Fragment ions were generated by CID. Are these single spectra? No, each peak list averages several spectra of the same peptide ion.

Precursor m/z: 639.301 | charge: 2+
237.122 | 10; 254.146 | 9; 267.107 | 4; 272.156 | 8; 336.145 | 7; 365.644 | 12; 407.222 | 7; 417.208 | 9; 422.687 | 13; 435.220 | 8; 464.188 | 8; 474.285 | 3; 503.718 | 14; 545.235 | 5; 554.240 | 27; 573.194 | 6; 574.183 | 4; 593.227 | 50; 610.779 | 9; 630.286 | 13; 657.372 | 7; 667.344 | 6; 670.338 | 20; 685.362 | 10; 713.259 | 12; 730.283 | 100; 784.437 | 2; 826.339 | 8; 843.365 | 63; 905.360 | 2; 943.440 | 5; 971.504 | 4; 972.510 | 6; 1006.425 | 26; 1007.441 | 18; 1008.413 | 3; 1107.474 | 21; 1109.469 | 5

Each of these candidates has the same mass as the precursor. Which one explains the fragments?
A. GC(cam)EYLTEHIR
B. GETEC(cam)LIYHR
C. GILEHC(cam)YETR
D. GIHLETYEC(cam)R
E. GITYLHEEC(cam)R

GITYLHEEC(cam)R, listed as E.

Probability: 99%
Peaks accounted for:
254.146 b3-H2O
267.107 internal-HE
272.156 b3
365.644 y5²⁺
407.222 a4
417.208 b4-H2O
435.220 b4
464.188 y3
503.718 y7²⁺
545.235 y8-H2O²⁺
554.240 y8²⁺
593.227 y4
610.779 y9²⁺
630.286 precursor-H2O²⁺
657.372 a6
667.344 b6-H2O
685.362 b6
713.259 y5-NH3
730.283 y5
826.339 y6-NH3
843.365 y6
943.440 b8
1006.425 y7
1007.441 y7 isotope
1107.474 y8